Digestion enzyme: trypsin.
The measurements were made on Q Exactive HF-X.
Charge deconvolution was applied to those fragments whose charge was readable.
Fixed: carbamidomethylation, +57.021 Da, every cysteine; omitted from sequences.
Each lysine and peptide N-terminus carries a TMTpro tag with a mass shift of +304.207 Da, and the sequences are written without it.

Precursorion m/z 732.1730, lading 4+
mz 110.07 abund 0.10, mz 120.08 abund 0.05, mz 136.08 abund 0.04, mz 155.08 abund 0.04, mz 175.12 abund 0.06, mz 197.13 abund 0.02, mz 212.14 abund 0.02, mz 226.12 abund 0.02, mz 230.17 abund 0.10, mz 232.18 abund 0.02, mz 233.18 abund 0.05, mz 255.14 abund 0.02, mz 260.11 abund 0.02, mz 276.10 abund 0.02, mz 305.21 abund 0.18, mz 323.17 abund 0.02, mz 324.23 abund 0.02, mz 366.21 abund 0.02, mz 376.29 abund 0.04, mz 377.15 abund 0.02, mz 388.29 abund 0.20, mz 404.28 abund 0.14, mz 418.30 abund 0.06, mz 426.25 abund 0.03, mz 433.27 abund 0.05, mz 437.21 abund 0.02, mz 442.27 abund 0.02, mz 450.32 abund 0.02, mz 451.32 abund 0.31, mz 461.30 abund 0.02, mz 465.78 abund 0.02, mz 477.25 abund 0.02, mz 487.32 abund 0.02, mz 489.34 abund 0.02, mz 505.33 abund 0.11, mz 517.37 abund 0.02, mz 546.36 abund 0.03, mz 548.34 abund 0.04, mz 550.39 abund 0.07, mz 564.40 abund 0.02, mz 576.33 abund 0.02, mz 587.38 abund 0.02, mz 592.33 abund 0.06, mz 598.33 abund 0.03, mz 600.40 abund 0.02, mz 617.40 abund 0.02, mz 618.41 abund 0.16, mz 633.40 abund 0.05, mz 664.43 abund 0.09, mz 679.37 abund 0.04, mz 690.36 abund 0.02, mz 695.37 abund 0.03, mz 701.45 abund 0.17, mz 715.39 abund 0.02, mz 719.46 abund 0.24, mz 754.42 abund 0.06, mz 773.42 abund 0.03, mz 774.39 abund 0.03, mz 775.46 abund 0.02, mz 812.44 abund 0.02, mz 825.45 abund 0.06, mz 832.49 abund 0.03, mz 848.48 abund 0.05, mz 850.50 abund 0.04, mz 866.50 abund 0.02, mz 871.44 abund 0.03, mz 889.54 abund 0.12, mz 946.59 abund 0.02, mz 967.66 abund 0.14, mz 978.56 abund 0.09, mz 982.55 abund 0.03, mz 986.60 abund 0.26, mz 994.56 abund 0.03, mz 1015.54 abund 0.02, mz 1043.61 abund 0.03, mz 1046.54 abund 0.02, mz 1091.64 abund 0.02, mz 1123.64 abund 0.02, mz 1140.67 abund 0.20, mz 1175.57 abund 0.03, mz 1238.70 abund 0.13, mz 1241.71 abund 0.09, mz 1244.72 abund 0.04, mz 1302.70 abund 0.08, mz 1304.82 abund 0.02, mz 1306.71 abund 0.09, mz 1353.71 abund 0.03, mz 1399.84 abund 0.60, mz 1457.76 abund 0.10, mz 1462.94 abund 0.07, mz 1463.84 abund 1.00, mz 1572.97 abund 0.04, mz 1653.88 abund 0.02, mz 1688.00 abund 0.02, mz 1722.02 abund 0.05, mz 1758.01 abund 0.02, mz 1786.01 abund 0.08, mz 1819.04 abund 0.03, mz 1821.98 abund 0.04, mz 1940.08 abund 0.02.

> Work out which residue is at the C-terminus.
Lysine, K.

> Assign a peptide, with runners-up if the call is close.
VTITMQIM(ox)DKPGPPQNVK (strong) / VTITM(ox)QIMDKPGPPQNVK (very weak)

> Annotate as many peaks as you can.
305.21 -> intact tag | 323.17 -> internal PPQ | 376.29 -> a1 | 404.28 -> b1 | 437.21 -> internal PPQN | 451.32 -> y1 | 477.25 -> internal PGPPQ | 487.32 -> b2-H2O | 505.33 -> b2 | 550.39 -> y2 | 587.38 -> internal KPG | 600.40 -> b3-H2O | 618.41 -> b3 | 664.43 -> y3 | 695.37 -> internal M(ox)DK | 701.45 -> b4-H2O | 719.46 -> b4 | 775.46 -> y4-NH3 | 832.49 -> b5-H2O | 850.50 -> b5 | 889.54 -> y5 | 978.56 -> b6 | 986.60 -> y6 | 1043.61 -> y7 | 1091.64 -> b7 | 1123.64 -> y8-NH3 | 1140.67 -> y8 | 1353.71 -> b9 | 1572.97 -> y9 | 1688.00 -> y10 | 1722.02 -> b10-CH4SO | 1758.01 -> a10 | 1786.01 -> b10 | 1940.08 -> b12

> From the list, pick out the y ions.
y1, y2, y3, y5, y6, y7, y8, y9 and y10.